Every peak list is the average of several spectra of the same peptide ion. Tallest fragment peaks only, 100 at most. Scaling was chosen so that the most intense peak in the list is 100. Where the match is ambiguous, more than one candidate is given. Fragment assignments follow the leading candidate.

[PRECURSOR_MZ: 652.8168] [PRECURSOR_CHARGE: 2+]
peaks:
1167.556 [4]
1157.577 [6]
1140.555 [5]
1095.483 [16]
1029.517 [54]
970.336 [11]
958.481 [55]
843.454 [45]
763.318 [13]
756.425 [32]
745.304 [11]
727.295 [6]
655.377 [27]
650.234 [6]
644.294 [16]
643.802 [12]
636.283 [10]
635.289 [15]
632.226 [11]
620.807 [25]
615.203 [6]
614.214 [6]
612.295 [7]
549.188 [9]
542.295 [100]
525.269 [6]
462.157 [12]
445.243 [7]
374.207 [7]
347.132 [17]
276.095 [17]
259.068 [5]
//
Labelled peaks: 374.207 -> y3+; 445.243 -> y4+; 542.295 -> y5+; 655.377 -> y6+; 756.425 -> y7+; 843.454 -> y8+; 958.481 -> y9+; 1029.517 -> y10+; 1157.577 -> y11+; 276.095 -> b2+; 347.132 -> b3+; 462.157 -> b4+; 549.188 -> b5+; 650.234 -> b6+; 763.318 -> b7+; 525.269 -> y5-NH3+; 1140.555 -> y11-NH3+; 259.068 -> b2-NH3+; 632.226 -> b6-H2O+; 745.304 -> b7-H2O+; 620.807 -> prec-CH4SO++; 643.802 -> prec-H2O++; 644.294 -> prec-NH3++
Candidate: M[Oxidation]QADSTLPAAQR
Estimated confidence: 99%
Mods: oxidation on M1 | Share of listed intensity explained: 86% | Bond coverage: 9 of 11 | Order taken from the database: A10-R12

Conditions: Sample species: Zea mays. Acquired with CID fragmentation.